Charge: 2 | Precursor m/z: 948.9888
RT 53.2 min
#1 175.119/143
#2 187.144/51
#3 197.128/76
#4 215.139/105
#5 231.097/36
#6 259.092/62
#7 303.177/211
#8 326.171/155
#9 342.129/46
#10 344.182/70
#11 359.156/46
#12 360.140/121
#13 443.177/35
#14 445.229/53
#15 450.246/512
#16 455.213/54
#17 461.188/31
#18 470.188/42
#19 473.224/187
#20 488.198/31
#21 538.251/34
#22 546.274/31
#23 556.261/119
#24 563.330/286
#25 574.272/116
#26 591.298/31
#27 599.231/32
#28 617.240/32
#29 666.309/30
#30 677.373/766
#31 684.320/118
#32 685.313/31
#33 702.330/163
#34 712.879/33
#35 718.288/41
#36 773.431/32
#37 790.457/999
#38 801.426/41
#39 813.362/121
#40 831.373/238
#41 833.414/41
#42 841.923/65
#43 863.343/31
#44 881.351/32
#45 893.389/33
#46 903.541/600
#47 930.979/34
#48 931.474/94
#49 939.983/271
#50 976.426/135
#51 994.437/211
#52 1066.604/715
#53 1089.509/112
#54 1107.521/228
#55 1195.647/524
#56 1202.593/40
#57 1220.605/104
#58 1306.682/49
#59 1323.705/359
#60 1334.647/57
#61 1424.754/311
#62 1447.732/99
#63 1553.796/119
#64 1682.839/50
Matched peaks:
| m/z | ion |
|---|---|
| 175.119 | y1 |
| 187.144 | a2 |
| 197.128 | b2-H2O |
| 215.139 | b2 |
| 231.097 | internal-TE |
| 259.092 | internal-EE |
| 303.177 | y2 |
| 326.171 | b3-H2O |
| 342.129 | internal-TEE-H2O |
| 344.182 | b3 |
| 359.156 | internal-ETQ |
| 360.140 | internal-TEE |
| 445.229 | a4 |
| 450.246 | y3 |
| 455.213 | b4-H2O |
| 461.188 | internal-TEET |
| 473.224 | b4 |
| 488.198 | internal-EETQ |
| 546.274 | a5 |
| 556.261 | b5-H2O |
| 563.330 | y4 |
| 574.272 | b5 |
| 677.373 | y5 |
| 684.320 | b6-H2O |
| 702.330 | b6 |
| 712.879 | y11²⁺ |
| 773.431 | y6-NH3 |
| 790.457 | y6 |
| 813.362 | b7-H2O |
| 831.373 | b7 |
| 833.414 | y13-NH3²⁺ |
| 841.923 | y13²⁺ |
| 903.541 | y7 |
| 939.983 | precursor-H2O²⁺ |
| 976.426 | b8-H2O |
| 994.437 | b8 |
| 1066.604 | y8 |
| 1089.509 | b9-H2O |
| 1107.521 | b9 |
| 1195.647 | y9 |
| 1202.593 | b10-H2O |
| 1220.605 | b10 |
| 1306.682 | y10-NH3 |
| 1323.705 | y10 |
| 1334.647 | b11 |
| 1424.754 | y11 |
| 1447.732 | b12 |
| 1553.796 | y12 |
| 1682.839 | y13 |
Assignment: LTEETQEYILNLFQR
Probability: 99%
Calculated mass: 1895.9629 Da; Precursor error: +0.1 ppm; Explained intensity: 94%; Measured neutral mass: 1895.963 Da; Residues the ladder does not order: L1-T2

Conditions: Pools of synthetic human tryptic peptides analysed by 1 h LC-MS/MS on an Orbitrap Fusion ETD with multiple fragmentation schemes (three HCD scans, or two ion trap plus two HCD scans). The sample: run type: standard. Fragmentation mode: HCD. Material: synthetic peptides.